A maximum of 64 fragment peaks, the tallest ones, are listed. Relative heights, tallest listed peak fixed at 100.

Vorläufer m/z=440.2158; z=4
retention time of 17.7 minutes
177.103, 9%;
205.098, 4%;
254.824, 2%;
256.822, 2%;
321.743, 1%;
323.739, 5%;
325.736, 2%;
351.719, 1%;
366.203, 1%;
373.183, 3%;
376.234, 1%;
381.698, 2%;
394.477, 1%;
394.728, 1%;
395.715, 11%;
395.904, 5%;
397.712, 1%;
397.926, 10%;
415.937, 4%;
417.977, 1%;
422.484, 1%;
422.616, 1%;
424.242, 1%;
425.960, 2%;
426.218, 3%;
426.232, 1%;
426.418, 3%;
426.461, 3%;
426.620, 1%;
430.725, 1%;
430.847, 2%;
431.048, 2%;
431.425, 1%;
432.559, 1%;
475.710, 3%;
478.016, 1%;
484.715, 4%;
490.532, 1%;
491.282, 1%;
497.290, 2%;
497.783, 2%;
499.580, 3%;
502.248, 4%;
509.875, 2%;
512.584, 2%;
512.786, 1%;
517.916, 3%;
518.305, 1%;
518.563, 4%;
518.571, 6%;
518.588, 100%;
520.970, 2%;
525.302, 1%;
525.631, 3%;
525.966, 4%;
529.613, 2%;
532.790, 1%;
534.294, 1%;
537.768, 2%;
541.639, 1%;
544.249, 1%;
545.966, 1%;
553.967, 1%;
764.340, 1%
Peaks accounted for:
mz,ion
425.960,y16++++
518.305,b5
Candidate: GSFLLSGQVDYAAFGEP
Conf.: weak
Alternative assignments: GFGYGGRASDYKSAHKG, very weak

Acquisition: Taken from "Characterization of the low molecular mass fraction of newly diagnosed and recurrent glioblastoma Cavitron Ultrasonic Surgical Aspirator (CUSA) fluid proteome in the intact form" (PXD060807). The biological source of the sample is Homo sapiens. The sample: material: CUSA fluid from tumor core; clinical group: recurrent glioblastoma; extract: <10 kDa filtrate, intact peptides (FASP); pooling: pooled across patients. No protease digestion was performed before the peptides were measured. Mass spectrometer: LTQ Orbitrap Elite.